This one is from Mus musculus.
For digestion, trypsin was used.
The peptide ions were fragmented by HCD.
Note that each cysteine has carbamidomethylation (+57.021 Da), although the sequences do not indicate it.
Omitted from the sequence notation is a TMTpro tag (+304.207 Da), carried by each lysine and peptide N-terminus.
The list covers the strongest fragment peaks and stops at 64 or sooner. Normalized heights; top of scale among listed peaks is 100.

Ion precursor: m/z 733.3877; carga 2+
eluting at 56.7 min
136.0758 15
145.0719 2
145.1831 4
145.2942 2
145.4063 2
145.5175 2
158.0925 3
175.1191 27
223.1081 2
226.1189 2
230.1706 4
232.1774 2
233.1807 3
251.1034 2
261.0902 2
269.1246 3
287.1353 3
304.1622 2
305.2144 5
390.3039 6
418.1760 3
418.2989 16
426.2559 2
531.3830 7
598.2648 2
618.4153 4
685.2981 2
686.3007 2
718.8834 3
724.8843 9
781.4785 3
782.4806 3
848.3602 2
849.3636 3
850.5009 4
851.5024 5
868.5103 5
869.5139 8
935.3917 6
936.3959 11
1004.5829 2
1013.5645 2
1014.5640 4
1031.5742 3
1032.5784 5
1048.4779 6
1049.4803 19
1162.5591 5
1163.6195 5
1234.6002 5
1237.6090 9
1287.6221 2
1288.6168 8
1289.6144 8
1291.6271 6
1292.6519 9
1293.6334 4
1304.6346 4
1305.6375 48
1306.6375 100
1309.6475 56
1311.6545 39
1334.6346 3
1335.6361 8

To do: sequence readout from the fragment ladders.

With m/z 733.3877 and charge 2+, the precursor has a neutral mass of 1464.761 Da.

Starting from water plus a proton (19.018), the y series reads from the C-terminus:
y1 175.1191: +156.1013 = R
y2 304.1622: +129.0431 = E
y4 598.2648: +294.1026 = a gap that could be F + M(+15.99), or M + Y
y5 685.2981: +87.0333 = S
y6 848.3602: +163.0621 = Y
y7 935.3917: +87.0315 = S
y8 1048.4779: +113.0862 = L/I
Remainder from the last y ion to MH+: 417.29 = L/I with the terminal +304.21

b ladder, read from the N-terminal end, beginning with a proton (1.007):
b1 418.2989: +417.2916 = L/I with the terminal +304.21
b2 531.3830: +113.0841 = L/I
b3 618.4153: +87.0323 = S
b4 781.4785: +163.0632 = Y
b5 868.5103: +87.0318 = S
b6 1031.5742: +163.0639 = Y
From the end of the b ladder to the whole peptide (MH+, less water): 416.18 = a stretch of undetermined residues

Given the precursor mass, the b ion at 1031.5742 and the y ion at 304.1622 break bonds that are 131.04 apart: M

For the matched peptide, LISYSYMER, the calculated mass is 1464.761 Da. The mass differences alone cannot distinguish L from I.

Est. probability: 99%
Ion assignments: 175.12 = y1; 304.16 = y2; 598.26 = y4; 685.30 = y5; 848.36 = y6; 935.39 = y7; 1048.48 = y8; 418.30 = b1; 531.38 = b2; 618.42 = b3; 781.48 = b4; 868.51 = b5; 1031.57 = b6; 158.09 = y1-17; 287.14 = y2-17; 418.18 = y3-17; 850.50 = b5-18; 1013.56 = b6-18; 390.30 = a1; 136.08 = immonium Y; 305.21 = tag ion